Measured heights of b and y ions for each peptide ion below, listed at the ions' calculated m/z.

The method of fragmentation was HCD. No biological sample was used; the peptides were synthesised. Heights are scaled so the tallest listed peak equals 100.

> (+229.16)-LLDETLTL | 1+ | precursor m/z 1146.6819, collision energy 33
233.1496 = 2% <y2>;
343.2543 = 48% <b1>;
456.3383 = 36% <b2>;
571.3653 = 100% <b3>;
700.4079 = 61% <b4>;
801.4556 = 81% <b5>;
914.5396 = 56% <b6>;
1015.5873 = 34% <b7>

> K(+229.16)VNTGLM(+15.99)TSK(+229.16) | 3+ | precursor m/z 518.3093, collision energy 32
336.7157 = 3% <b4++>;
365.2265 = 16% <b5++>;
376.2757 = 57% <y1>;
421.7685 = 10% <b6++>;
457.3336 = 21% <b2>;
463.3078 = 70% <y2>;
495.2862 = 5% <b7++>;
564.3555 = 100% <y3>;
571.3765 = 30% <b3>;
672.4242 = 11% <b4>;
711.3909 = 43% <y4>;
729.4457 = 48% <b5>;
824.4749 = 6% <y5>;
842.5297 = 24% <b6>

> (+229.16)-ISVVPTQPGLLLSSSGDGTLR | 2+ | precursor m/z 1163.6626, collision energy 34
175.1190 = 5% <y1>;
343.2543 = 19% <b1>;
430.2863 = 24% <b2>;
446.2722 = 40% <y4>;
529.3547 = 62% <b3>;
618.3206 = 1% <y6>;
628.4232 = 100% <b4>;
705.3526 = 2% <y7>;
792.3846 = 2% <y8>;
826.5236 = 4% <b6>;
849.9547 = 3% <y17++>;
879.4166 = 4% <y9>;
899.4889 = 1% <y18++>;
954.5822 = 14% <b7>;
992.5007 = 5% <y10>;
1105.5848 = 4% <y11>;
1221.7405 = 2% <b10>;
1275.6903 = 1% <y13>;
1334.8245 = 1% <b11>;
1372.7430 = 24% <y14>;
1447.9086 = 1% <b12>;
1500.8016 = 2% <y15>;
1601.8494 = 2% <y16>;
1698.9021 = 35% <y17>;
1797.9705 = 5% <y18>;
1881.0531 = 2% <b17>;
1984.0709 = 2% <y20>

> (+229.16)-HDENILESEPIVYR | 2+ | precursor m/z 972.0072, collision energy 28
175.1190 = 49% <y1>;
338.1823 = 17% <y2>;
367.2291 = 55% <b1>;
437.2507 = 14% <y3>;
482.2561 = 80% <b2>;
647.3875 = 100% <y5>;
725.3416 = 24% <b4>;
838.4257 = 28% <b5>;
863.4622 = 36% <y7>;
951.5097 = 35% <b6>;
992.5048 = 15% <y8>;
1080.5522 = 33% <b7>;
1105.5887 = 26% <y9>;
1218.6729 = 25% <y10>;
1296.6270 = 70% <b9>;
1332.7158 = 21% <y11>;
1461.7584 = 40% <y12>;
1576.7853 = 29% <y13>

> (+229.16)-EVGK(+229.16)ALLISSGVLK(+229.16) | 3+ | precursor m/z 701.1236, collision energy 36
359.2128 = 13% <b1>;
376.2757 = 47% <y1>;
436.7839 = 8% <b4++>;
472.3025 = 28% <b5++>;
489.3598 = 34% <y2>;
528.8445 = 68% <b6++>;
585.3865 = 100% <b7++>;
588.4282 = 7% <y3>;
615.4052 = 2% <y10++>;
641.9286 = 57% <b8++>;
645.4497 = 20% <y4>;
685.4446 = 28% <b9++>;
728.9606 = 12% <b10++>;
732.4817 = 26% <y5>;
757.4713 = 23% <b11++>;
794.0341 = 3% <y11++>;
807.0056 = 22% <b12++>;
819.5137 = 66% <y6>;
822.5449 = 12% <y12++>;
863.5476 = 12% <b13++>;
872.0790 = 11% <y13++>;
872.5605 = 14% <b4>;
932.5978 = 33% <y7>;
943.5977 = 3% <b5>;
1045.6819 = 16% <y8>;
1056.6818 = 6% <b6>;
1158.7659 = 8% <y9>;
1169.7659 = 7% <b7>;
1229.8031 = 4% <y10>;
1282.8499 = 3% <b8>;
1513.9354 = 1% <b11>

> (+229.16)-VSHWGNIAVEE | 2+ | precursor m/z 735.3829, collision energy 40
148.0604 = 2% <y1>;
277.1030 = 1% <y2>;
329.2386 = 5% <b1>;
398.7188 = 41% <b5++>;
416.2707 = 11% <b2>;
455.7403 = 100% <b6++>;
512.2823 = 18% <b7++>;
547.8008 = 6% <b8++>;
553.3296 = 44% <b3>;
739.4089 = 3% <b4>;
796.4304 = 3% <b5>;
910.4733 = 6% <b6>;
1023.5573 = 1% <b7>

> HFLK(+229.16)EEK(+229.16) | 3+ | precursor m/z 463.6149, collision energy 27
285.1346 = 29% <b2>;
376.2757 = 7% <y1>;
378.2419 = 11% <b4++>;
398.2187 = 3% <b3>;
442.7632 = 5% <b5++>;
496.3130 = 24% <y4++>;
505.3183 = 5% <y2>;
507.2845 = 5% <b6++>;
552.8551 = 100% <y5++>;
626.3893 = 77% <y6++>;
634.3609 = 6% <y3>

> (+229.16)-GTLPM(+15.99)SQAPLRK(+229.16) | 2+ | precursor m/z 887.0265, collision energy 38
287.1917 = 19% <b1>;
376.2757 = 36% <y1>;
388.2393 = 80% <b2>;
471.3083 = 5% <y6++>;
501.3234 = 100% <b3>;
514.8243 = 5% <y7++>;
598.3762 = 5% <b4>;
636.8684 = 8% <y9++>;
742.5137 = 19% <y4>;
813.5508 = 10% <y5>;
941.6094 = 15% <y6>;
1028.6414 = 13% <y7>;
1272.7296 = 5% <y9>

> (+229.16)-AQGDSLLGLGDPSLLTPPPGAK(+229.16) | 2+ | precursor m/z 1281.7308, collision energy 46
301.2073 = 53% <b1>;
376.2757 = 35% <y1>;
429.2659 = 38% <b2>;
447.3128 = 12% <y2>;
486.2874 = 11% <b3>;
504.3343 = 24% <y3>;
601.3143 = 94% <b4>;
601.3871 = 66% <y4>;
688.3463 = 80% <b5>;
698.4398 = 100% <y5>;
795.4926 = 27% <y6>;
801.4304 = 54% <b6>;
914.5145 = 24% <b7>;
971.5359 = 28% <b8>;
1084.6200 = 6% <b9>;
1141.6415 = 4% <b10>;
1256.6685 = 9% <b11>

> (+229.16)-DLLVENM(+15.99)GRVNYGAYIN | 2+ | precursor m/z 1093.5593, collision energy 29
133.0608 = 7% <y1>;
246.1448 = 12% <y2>;
345.1971 = 64% <b1>;
409.2082 = 4% <y3>;
458.2812 = 47% <b2>;
537.2667 = 3% <y5>;
571.3653 = 76% <b3>;
637.3422 = 5% <b9++>;
670.4337 = 46% <b4>;
700.3301 = 4% <y6>;
743.8979 = 9% <b11++>;
799.4763 = 35% <b5>;
814.3730 = 2% <y7>;
825.4296 = 9% <b12++>;
853.9403 = 15% <b13++>;
889.4589 = 47% <b14++>;
913.5192 = 11% <b6>;
970.9905 = 100% <b15++>;
1027.5326 = 66% <b16++>;
1069.5425 = 4% <y9>;
1126.5640 = 8% <y10>;
1372.7456 = 3% <b10>;
1387.6423 = 4% <y12>;
1486.7886 = 2% <b11>;
1516.6849 = 6% <y13>;
1615.7533 = 4% <y14>;
1777.9104 = 5% <b14>;
1841.9214 = 4% <y16>

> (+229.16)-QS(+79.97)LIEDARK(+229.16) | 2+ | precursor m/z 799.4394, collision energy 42
358.2288 = 35% <b1>;
359.7241 = 2% <y4++>;
376.2757 = 47% <y1>;
532.3768 = 4% <y2>;
537.3295 = 3% <y7++>;
603.4139 = 100% <y3>;
718.4409 = 11% <y4>;
847.4835 = 5% <y5>;
880.4379 = 3% <b5>;
960.5676 = 4% <y6>;
1073.6516 = 5% <y7>

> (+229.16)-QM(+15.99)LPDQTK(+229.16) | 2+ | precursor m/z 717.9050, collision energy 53
358.2288 = 100% <b1>;
376.2757 = 31% <y1>;
477.3234 = 13% <y2>;
505.2642 = 7% <b2>;
605.3820 = 11% <y3>;
720.4089 = 3% <y4>;
817.4617 = 7% <y5>